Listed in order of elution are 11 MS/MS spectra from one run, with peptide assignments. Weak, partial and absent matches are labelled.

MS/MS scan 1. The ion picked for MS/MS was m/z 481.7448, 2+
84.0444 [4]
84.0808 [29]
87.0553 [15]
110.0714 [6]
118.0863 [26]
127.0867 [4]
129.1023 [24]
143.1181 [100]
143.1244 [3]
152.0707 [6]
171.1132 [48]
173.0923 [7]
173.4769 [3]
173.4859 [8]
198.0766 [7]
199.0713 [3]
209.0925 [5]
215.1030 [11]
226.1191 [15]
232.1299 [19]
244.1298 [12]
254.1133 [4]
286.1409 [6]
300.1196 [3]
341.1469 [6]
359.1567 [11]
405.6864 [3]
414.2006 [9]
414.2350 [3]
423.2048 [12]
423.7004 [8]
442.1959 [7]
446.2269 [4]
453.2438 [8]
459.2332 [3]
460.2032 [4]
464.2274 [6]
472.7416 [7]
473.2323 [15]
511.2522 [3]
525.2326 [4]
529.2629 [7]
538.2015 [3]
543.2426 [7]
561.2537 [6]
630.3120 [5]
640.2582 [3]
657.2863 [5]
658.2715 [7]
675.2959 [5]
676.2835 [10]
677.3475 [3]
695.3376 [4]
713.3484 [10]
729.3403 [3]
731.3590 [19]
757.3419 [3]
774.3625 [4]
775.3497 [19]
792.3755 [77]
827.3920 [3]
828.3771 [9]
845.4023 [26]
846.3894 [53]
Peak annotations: 118.0863 = y1 | 232.1299 = y2 | 677.3475 = y6 | 792.3755 = y7 | 446.2269 = y8++ | 171.1132 = b2 | 286.1409 = b3 | 414.2350 = b4 | 529.2629 = b5 | 630.3120 = b6 | 731.3590 = b7 | 845.4023 = b8 | 423.2048 = b8++ | 215.1030 = y2-NH3 | 774.3625 = y7-H2O | 775.3497 = y7-NH3 | 511.2522 = b5-H2O | 713.3484 = b7-H2O | 827.3920 = b8-H2O | 828.3771 = b8-NH3 | 414.2006 = b8-H2O++ | 143.1181 = a2 | 472.7416 = precursor-H2O++ | 473.2323 = precursor-NH3++ | 244.1298 = int(DK) | 359.1567 = int(DKD) | 460.2032 = int(DKDT) | 84.0808 = imm. K-NH3 | 87.0553 = imm. N
First choice: AVDKDTTNV
P(correct): 0.99
Could also be: n/a
Neutral mass: 961.475 Da

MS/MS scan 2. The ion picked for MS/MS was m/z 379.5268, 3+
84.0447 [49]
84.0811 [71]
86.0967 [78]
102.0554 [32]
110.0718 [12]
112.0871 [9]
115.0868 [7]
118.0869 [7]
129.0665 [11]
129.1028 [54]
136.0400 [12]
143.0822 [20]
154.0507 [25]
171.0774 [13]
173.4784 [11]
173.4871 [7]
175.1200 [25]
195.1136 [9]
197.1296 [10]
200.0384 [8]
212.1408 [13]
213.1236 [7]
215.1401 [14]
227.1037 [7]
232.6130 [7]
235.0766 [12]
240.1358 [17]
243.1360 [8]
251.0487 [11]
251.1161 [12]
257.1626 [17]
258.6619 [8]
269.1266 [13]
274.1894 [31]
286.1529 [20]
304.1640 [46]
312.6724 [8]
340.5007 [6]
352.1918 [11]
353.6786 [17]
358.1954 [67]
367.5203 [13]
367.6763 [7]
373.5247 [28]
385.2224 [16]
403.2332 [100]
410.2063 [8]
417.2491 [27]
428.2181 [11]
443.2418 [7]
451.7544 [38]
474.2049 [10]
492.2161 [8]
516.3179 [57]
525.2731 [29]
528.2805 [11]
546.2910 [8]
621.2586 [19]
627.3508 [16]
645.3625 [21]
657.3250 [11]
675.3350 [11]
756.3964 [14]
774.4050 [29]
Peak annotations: 118.0869 = y1 | 274.1894 = y2 | 403.2332 = y3 | 516.3179 = y4 | 258.6619 = y4++ | 645.3625 = y5 | 774.4050 = y6 | 451.7544 = y7++ | 525.2731 = y8++ | 235.0766 = b2 | 492.2161 = b4 | 621.2586 = b5 | 367.6763 = b6++ | 257.1626 = y2-NH3 | 385.2224 = y3-H2O | 627.3508 = y5-H2O | 756.3964 = y6-H2O | 443.2418 = y7-NH3++ | 171.0774 = b2-CH4SO | 428.2181 = b4-CH4SO | 474.2049 = b4-H2O | 358.1954 = precursor-CH4SO+++ | 373.5247 = precursor-H2O+++ | 215.1401 = int(EL-CO) | 243.1360 = int(EL) | 286.1529 = int(ER) | 528.2805 = int(ELER) | 84.0447 = imm. E-H2O | 84.0811 = imm. K-NH3 | 86.0967 = imm. L/I | 102.0554 = imm. E | 112.0871 = imm. R-NH3
First choice: SM(+15.99)KEELERV
P(correct): 0.99
Could also be: n/a
Neutral mass: 1135.559 Da

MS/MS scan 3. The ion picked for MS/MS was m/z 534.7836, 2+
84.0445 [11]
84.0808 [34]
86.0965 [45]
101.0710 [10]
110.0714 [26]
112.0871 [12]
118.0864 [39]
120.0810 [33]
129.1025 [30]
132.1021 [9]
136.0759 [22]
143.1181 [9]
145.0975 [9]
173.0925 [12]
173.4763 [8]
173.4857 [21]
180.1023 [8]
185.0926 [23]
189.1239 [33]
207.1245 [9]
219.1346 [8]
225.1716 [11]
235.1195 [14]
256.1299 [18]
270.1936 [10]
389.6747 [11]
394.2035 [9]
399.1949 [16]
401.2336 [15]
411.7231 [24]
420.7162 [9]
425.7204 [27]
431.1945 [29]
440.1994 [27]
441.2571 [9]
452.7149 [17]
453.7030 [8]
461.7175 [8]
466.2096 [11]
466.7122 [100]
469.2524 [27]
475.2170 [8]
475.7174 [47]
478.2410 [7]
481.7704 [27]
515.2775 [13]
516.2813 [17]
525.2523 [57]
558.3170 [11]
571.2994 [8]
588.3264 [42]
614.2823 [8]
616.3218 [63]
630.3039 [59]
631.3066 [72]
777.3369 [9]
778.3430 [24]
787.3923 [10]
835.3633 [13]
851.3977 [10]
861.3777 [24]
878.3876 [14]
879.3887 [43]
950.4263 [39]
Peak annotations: 132.1021 = y1 | 219.1346 = y2 | 469.2524 = b4 | 616.3218 = b5 | 425.7204 = b7++ | 441.2571 = a4 | 588.3264 = a5 | 84.0445 = imm. Q-NH3 | 86.0965 = imm. L/I | 101.0710 = imm. Q | 110.0714 = imm. H | 112.0871 = imm. R-NH3 | 120.0810 = imm. F
First choice: RPSQFPHSL
P(correct): 0.95
Could also be: n/a
Neutral mass: 1067.553 Da
Looks chimeric with: RLMNDM(+15.99)TAV, 2+, precursor 533.76. Ions: 118.0864 = y1 | 189.1239 = y2 | 270.1936 = b2 | 401.2336 = b3 | 515.2775 = b4 | 630.3039 = b5 | 777.3369 = b6 | 878.3876 = b7

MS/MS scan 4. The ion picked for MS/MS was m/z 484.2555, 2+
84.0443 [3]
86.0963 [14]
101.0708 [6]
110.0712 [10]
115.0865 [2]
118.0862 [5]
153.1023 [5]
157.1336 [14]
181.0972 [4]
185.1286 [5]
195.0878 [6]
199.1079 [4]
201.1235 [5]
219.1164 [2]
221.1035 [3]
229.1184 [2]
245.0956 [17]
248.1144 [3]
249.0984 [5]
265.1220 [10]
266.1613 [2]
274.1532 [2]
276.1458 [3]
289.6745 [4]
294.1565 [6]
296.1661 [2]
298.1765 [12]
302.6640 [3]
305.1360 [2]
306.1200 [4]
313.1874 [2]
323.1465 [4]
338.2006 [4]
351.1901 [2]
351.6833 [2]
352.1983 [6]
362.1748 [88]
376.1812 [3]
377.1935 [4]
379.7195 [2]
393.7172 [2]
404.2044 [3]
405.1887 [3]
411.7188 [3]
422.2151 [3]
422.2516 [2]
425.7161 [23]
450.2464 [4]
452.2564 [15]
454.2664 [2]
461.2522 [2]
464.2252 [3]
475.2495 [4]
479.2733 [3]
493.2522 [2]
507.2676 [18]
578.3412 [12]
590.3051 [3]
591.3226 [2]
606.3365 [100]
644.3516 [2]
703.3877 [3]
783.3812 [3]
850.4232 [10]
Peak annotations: 118.0862 = y1 | 265.1220 = y2 | 362.1748 = y3 | 783.3812 = y7 | 185.1286 = b2 | 313.1874 = b3 | 450.2464 = b4 | 507.2676 = b5 | 606.3365 = b6 | 703.3877 = b7 | 352.1983 = b7++ | 850.4232 = b8 | 425.7161 = b8++ | 201.1235 = y2-CH4SO | 298.1765 = y3-CH4SO | 454.2664 = y5-CH4SO | 591.3226 = y6-CH4SO | 157.1336 = a2 | 422.2516 = a4 | 479.2733 = a5 | 578.3412 = a6 | 452.2564 = precursor-CH4SO++ | 475.2495 = precursor-H2O++ | 195.0878 = int(HG) | 245.0956 = int(PM(+15.99)) | 294.1565 = int(HGV) | 323.1465 = int(QHG) | 422.2151 = int(QHGV) | 84.0443 = imm. Q-NH3 | 86.0963 = imm. L/I | 101.0708 = imm. Q | 110.0712 = imm. H
First choice: AIQHGVPM(+15.99)V
P(correct): 0.99
Could also be: n/a
Neutral mass: 966.496 Da

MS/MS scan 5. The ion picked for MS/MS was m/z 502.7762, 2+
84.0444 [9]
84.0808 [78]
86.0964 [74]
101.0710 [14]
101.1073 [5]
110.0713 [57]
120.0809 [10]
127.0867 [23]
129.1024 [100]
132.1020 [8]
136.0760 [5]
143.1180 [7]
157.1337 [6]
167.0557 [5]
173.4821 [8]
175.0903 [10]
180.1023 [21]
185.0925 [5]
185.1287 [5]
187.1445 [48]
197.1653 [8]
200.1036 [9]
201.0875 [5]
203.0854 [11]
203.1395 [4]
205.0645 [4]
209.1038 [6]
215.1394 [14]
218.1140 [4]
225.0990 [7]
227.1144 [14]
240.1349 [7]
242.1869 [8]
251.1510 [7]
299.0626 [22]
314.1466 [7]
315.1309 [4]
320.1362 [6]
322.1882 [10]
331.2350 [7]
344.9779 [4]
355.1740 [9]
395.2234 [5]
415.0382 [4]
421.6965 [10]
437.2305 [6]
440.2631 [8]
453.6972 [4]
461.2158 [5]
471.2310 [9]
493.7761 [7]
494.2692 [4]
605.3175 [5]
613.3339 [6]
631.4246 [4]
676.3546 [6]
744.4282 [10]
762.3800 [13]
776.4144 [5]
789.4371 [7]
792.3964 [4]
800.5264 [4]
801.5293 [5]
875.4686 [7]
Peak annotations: 132.1020 = y1 | 203.1395 = y2 | 331.2350 = y3 | 744.4282 = y7 | 437.2305 = b8++ | 185.1287 = y2-H2O | 493.7761 = precursor-H2O++ | 494.2692 = precursor-NH3++ | 84.0444 = imm. Q-NH3 | 84.0808 = imm. K-NH3 | 86.0964 = imm. L/I | 101.0710 = imm. Q | 101.1073 = imm. K
First choice: LM(+15.99)DAQVKAI
P(correct): 0.90
Could also be: n/a
Neutral mass: 1003.538 Da
Looks chimeric with: TLLAHIHQA, 2+, precursor 502.29. Ions: 215.1394 = b2 | 218.1140 = y2 | 355.1740 = y3 | 605.3175 = y5 | 676.3546 = y6 | 789.4371 = y7

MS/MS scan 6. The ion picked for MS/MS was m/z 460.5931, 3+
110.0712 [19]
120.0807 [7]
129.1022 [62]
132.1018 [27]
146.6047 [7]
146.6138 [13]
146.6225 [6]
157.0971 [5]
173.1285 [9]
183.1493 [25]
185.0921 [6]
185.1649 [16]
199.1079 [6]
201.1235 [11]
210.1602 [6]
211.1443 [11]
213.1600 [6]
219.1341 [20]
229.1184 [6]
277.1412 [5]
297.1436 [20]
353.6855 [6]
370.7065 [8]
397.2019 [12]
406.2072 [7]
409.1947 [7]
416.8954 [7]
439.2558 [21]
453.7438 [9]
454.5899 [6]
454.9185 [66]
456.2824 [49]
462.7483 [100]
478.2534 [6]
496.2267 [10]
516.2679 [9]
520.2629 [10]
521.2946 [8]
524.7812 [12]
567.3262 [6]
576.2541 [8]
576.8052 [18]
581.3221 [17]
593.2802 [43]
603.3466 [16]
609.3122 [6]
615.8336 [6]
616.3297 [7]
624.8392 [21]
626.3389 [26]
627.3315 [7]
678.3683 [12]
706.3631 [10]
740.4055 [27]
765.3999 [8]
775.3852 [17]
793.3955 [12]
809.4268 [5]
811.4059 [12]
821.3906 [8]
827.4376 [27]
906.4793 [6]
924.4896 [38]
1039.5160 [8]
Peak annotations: 132.1018 = y1 | 219.1341 = y2 | 603.3466 = y5 | 740.4055 = y6 | 370.7065 = y6++ | 827.4376 = y7 | 924.4896 = y8 | 462.7483 = y8++ | 1039.5160 = y9 | 520.2629 = y9++ | 576.8052 = y10++ | 626.3389 = y11++ | 456.2824 = b4 | 524.7812 = b9++ | 581.3221 = b10++ | 624.8392 = b11++ | 201.1235 = y2-H2O | 809.4268 = y7-H2O | 906.4793 = y8-H2O | 453.7438 = y8-H2O++ | 210.1602 = b2-H2O | 211.1443 = b2-NH3 | 439.2558 = b4-NH3 | 516.2679 = b9-NH3++ | 615.8336 = b11-H2O++ | 616.3297 = b11-NH3++ | 454.5899 = precursor-H2O+++ | 454.9185 = precursor-NH3+++ | 157.0971 = int(PS-CO) | 185.0921 = int(PS) | 185.1649 = int(VL-CO) | 213.1600 = int(VL) | 229.1184 = int(LD) | 409.1947 = int(HRD) | 478.2534 = int(PSHR) | 496.2267 = int(SHRD) | 593.2802 = int(PSHRD) | 706.3631 = int(PSHRDI) | 110.0712 = imm. H
First choice: KVLDPSHRDISL
P(correct): 0.99
Could also be: n/a
Neutral mass: 1378.757 Da

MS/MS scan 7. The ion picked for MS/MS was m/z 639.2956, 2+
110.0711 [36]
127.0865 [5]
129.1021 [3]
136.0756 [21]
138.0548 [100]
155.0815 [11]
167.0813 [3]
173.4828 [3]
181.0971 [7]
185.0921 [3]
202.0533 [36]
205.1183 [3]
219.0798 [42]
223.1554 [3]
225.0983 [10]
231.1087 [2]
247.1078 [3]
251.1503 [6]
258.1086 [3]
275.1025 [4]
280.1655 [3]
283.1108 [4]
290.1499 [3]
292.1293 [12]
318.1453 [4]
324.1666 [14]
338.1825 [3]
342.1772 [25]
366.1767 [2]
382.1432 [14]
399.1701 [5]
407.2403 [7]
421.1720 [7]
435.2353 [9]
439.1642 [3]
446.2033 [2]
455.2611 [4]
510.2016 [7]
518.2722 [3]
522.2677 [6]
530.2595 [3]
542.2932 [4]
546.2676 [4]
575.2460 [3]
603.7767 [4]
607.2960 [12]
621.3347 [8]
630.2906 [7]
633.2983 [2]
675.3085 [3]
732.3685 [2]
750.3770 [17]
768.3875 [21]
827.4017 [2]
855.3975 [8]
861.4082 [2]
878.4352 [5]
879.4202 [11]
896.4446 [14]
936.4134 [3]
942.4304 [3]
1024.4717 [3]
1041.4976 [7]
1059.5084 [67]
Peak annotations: 205.1183 = y2 | 342.1772 = y3 | 455.2611 = y4 | 542.2932 = y5 | 768.3875 = y7 | 896.4446 = y8 | 1059.5084 = y9 | 530.2595 = y9++ | 603.7767 = y10++ | 219.0798 = b2 | 382.1432 = b3 | 510.2016 = b4 | 936.4134 = b8 | 324.1666 = y3-H2O | 621.3347 = y6-H2O | 750.3770 = y7-H2O | 878.4352 = y8-H2O | 879.4202 = y8-NH3 | 1041.4976 = y9-H2O | 155.0815 = b2-CH4SO | 318.1453 = b3-CH4SO | 446.2033 = b4-CH4SO | 575.2460 = b5-CH4SO | 607.2960 = precursor-CH4SO++ | 630.2906 = precursor-H2O++ | 167.0813 = int(PS-H2O) | 185.0921 = int(PS) | 223.1554 = int(LH-CO) | 225.0983 = int(HS) | 251.1503 = int(LH) | 258.1086 = int(QE) | 292.1293 = int(YQ) | 338.1825 = int(SLH) | 421.1720 = int(YQE) | 435.2353 = int(PSLH) | 439.1642 = int(M(+15.99)YQ) | 522.2677 = int(PSLHS) | 110.0711 = imm. H | 136.0756 = imm. Y
First choice: AM(+15.99)YQEPSLHSV
P(correct): 0.99
Could also be: n/a
Neutral mass: 1276.577 Da

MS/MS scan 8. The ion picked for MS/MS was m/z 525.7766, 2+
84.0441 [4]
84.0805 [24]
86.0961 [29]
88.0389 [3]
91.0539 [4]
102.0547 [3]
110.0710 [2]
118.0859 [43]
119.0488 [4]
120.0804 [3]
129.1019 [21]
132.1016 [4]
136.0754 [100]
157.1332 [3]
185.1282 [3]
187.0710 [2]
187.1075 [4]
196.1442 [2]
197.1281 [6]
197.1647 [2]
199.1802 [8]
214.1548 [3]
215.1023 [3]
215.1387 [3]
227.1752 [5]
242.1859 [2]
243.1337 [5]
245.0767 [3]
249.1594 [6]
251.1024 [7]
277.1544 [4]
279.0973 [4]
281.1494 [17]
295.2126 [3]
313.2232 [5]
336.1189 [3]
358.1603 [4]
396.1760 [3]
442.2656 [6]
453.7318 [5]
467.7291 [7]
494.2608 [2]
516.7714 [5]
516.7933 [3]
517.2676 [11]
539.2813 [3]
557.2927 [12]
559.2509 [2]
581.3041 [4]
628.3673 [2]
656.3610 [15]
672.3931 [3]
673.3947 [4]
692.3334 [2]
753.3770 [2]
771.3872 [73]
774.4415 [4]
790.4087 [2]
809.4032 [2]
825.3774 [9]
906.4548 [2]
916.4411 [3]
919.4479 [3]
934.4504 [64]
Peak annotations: 118.0859 = y1 | 809.4032 = y7 | 215.1023 = y2-H2O | 559.2509 = b5-H2O | 916.4411 = b8-NH3 | 214.1548 = a2 | 516.7714 = precursor-H2O++ | 517.2676 = precursor-NH3++ | 336.1189 = int(YGD) | 84.0441 = imm. Q-NH3 | 84.0805 = imm. K-NH3 | 86.0961 = imm. L/I | 88.0389 = imm. D | 136.0754 = imm. Y
First choice: QIYGDIKDV
P(correct): 0.30
Could also be: n/a
Neutral mass: 1049.539 Da

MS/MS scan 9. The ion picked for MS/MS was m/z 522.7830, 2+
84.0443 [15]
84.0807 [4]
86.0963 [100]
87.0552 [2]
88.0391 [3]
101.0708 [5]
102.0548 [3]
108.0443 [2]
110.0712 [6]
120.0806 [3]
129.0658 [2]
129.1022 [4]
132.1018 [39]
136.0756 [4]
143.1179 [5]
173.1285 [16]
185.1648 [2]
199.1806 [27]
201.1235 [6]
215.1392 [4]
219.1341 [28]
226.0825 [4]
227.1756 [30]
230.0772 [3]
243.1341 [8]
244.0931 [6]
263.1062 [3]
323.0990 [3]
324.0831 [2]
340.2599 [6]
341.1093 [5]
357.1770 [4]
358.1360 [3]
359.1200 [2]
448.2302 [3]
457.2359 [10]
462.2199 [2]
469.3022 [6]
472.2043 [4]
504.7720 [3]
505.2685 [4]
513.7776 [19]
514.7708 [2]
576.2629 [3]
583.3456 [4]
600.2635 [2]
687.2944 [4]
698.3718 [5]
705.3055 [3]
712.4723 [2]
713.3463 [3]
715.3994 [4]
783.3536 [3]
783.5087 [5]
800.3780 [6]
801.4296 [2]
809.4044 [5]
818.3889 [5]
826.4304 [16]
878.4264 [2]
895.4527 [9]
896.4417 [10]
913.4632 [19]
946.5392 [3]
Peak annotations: 132.1018 = y1 | 219.1341 = y2 | 462.2199 = y4 | 576.2629 = y5 | 705.3055 = y6 | 818.3889 = y7 | 227.1756 = b2 | 340.2599 = b3 | 469.3022 = b4 | 583.3456 = b5 | 698.3718 = b6 | 826.4304 = b7 | 913.4632 = b8 | 201.1235 = y2-H2O | 687.2944 = y6-H2O | 800.3780 = y7-H2O | 809.4044 = b7-NH3 | 895.4527 = b8-H2O | 896.4417 = b8-NH3 | 199.1806 = a2 | 513.7776 = precursor-H2O++ | 215.1392 = int(IE-CO) | 226.0825 = int(EN-H2O) | 230.0772 = int(ND) | 243.1341 = int(IE) | 244.0931 = int(EN) | 341.1093 = int(END-H2O) | 357.1770 = int(IEN) | 358.1360 = int(NDQ) | 359.1200 = int(END) | 472.2043 = int(IEND) | 84.0443 = imm. E-H2O | 86.0963 = imm. L/I | 87.0552 = imm. N | 88.0391 = imm. D | 101.0708 = imm. Q | 102.0548 = imm. E
First choice: ILIENDQSI
P(correct): 0.99
Could also be: n/a
Neutral mass: 1043.551 Da

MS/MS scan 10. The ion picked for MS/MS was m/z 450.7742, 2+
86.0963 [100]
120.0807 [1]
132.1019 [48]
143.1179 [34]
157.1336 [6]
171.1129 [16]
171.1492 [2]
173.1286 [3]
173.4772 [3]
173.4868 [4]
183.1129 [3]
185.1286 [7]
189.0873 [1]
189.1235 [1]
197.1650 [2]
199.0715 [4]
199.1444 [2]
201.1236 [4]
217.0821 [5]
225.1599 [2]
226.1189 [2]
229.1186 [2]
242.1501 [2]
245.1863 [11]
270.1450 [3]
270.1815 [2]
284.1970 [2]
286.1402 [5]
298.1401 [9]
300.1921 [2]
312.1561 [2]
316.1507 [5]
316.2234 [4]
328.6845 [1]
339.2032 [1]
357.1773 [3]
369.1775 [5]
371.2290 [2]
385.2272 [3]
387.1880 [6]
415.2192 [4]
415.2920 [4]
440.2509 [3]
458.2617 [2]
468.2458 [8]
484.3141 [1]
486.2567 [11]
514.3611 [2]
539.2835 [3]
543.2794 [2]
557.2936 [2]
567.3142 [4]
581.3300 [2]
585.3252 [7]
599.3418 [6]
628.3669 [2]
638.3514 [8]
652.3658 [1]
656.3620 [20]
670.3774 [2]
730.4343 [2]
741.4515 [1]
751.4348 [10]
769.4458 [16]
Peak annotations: 132.1019 = y1 | 245.1863 = y2 | 316.2234 = y3 | 415.2920 = y4 | 514.3611 = y5 | 730.4343 = y7 | 171.1129 = b2 | 286.1402 = b3 | 387.1880 = b4 | 486.2567 = b5 | 585.3252 = b6 | 656.3620 = b7 | 769.4458 = b8 | 369.1775 = b4-H2O | 468.2458 = b5-H2O | 567.3142 = b6-H2O | 638.3514 = b7-H2O | 751.4348 = b8-H2O | 143.1179 = a2 | 458.2617 = a5 | 628.3669 = a7 | 741.4515 = a8 | 157.1336 = int(AL-CO) | 171.1492 = int(VV-CO) | 173.1286 = int(TV-CO) | 183.1129 = int(TV-H2O) | 185.1286 = int(AL) | 189.0873 = int(DT-CO) | 199.0715 = int(DT-H2O) | 199.1444 = int(VV) | 201.1236 = int(TV) | 217.0821 = int(DT) | 229.1186 = int(LD) | 270.1815 = int(VVA) | 284.1970 = int(VAL) | 298.1401 = int(DTV-H2O) | 300.1921 = int(TVV) | 316.1507 = int(DTV) | 371.2290 = int(TVVA) | 415.2192 = int(DTVV) | 86.0963 = imm. L/I
First choice: GLDTVVALL
P(correct): 0.99
Could also be: n/a
Neutral mass: 899.534 Da

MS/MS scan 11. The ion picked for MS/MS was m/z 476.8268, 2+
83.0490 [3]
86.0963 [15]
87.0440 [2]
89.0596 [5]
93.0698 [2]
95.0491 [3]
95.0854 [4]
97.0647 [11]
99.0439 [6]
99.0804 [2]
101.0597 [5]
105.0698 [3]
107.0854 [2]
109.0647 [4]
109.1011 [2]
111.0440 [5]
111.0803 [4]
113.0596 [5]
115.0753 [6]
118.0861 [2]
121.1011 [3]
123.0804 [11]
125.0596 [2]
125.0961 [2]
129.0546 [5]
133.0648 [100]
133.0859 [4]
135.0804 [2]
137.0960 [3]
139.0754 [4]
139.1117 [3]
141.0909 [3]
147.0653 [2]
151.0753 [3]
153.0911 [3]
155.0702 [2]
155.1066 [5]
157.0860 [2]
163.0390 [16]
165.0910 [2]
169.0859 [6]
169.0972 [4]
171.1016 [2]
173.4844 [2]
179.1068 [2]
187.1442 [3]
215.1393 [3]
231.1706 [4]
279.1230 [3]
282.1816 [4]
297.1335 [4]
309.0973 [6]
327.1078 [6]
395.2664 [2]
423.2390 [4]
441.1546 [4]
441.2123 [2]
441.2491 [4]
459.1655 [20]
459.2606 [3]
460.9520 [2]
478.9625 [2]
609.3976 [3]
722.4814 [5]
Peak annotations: 118.0861 = y1 | 231.1706 = y2 | 215.1393 = b2 | 609.3976 = b6 | 722.4814 = b7 | 187.1442 = a2 | 86.0963 = imm. L/I
First choice: TILPAIILV
P(correct): 0.60
Could also be: n/a
Neutral mass: 951.639 Da

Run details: The specimen is from Homo sapiens. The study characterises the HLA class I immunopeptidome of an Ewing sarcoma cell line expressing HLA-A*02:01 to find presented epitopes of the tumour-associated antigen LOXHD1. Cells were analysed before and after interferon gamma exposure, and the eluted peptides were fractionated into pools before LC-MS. Conditions of this sample: run type: fraction series; strain: SK-N-MC expressing HLA-A*02:01; material: cells; health: Ewing sarcoma; treatment: interferon gamma; dose: 100 IU/mL; time: 24 h; extract: HLA class I peptides (bb7.2 immunoprecipitation); fraction: 7. Enzyme field: none; sample not digested. Fragmentation: HCD; instrument: Orbitrap Fusion.